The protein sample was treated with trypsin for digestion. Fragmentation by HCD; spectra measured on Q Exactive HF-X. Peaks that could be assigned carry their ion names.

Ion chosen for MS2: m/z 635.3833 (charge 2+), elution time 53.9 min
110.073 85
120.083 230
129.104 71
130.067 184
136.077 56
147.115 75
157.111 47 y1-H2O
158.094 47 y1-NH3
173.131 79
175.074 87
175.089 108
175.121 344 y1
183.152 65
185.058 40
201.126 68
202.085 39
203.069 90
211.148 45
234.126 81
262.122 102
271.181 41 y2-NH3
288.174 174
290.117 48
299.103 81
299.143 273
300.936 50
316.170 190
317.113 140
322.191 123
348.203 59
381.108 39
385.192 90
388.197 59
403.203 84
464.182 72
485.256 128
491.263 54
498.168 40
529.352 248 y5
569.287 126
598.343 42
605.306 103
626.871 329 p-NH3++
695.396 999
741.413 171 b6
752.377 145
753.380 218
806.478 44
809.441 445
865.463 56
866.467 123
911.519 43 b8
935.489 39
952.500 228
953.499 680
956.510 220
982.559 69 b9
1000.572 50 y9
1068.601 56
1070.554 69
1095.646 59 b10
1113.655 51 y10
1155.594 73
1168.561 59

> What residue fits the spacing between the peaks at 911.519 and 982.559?
The difference is 71.040, which corresponds to alanine (A), residue mass 71.037.

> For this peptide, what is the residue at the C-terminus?
The residue is arginine (R).

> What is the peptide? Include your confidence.
RIGWLDAVALR, secure

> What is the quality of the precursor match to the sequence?
Theoretical m/z 635.3749; mass error +13.1 ppm.

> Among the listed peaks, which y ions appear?
y1, y5, y9 and y10.

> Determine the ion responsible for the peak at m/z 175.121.
The ion y1 gives the peak at m/z 175.121; it corresponds to the last residue (R), charge 1+.

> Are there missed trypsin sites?
After R1; 1 in total.